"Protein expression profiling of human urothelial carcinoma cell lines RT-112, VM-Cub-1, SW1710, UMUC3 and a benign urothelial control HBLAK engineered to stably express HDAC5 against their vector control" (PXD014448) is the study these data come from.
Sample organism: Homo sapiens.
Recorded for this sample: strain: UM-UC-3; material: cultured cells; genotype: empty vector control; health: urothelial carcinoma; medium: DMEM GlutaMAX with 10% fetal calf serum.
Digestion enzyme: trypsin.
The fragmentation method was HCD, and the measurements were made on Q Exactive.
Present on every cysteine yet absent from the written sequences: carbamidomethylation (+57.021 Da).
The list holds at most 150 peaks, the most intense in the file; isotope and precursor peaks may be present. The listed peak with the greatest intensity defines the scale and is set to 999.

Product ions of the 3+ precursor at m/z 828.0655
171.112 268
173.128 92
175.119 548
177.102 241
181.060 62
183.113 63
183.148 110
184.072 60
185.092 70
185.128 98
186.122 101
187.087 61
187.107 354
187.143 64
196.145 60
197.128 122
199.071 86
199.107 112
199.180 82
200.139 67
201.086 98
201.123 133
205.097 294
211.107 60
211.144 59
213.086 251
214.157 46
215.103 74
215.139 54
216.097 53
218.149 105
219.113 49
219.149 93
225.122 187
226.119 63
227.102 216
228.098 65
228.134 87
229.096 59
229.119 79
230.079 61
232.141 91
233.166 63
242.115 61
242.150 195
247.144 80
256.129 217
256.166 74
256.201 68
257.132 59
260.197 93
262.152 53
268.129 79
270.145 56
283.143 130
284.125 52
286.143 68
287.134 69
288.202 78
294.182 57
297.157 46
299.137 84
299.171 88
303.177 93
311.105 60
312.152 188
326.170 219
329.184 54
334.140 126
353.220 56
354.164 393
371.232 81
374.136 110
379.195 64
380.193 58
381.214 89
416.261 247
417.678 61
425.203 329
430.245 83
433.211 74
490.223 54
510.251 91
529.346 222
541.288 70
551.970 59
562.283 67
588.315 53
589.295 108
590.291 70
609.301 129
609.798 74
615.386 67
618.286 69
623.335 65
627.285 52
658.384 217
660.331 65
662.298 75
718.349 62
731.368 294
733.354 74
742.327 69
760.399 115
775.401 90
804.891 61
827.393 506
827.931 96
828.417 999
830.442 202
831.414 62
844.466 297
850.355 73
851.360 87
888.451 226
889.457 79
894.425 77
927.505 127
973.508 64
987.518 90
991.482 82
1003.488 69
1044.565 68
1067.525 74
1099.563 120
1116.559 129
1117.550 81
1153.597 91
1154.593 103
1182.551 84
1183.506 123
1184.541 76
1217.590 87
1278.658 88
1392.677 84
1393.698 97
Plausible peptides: none found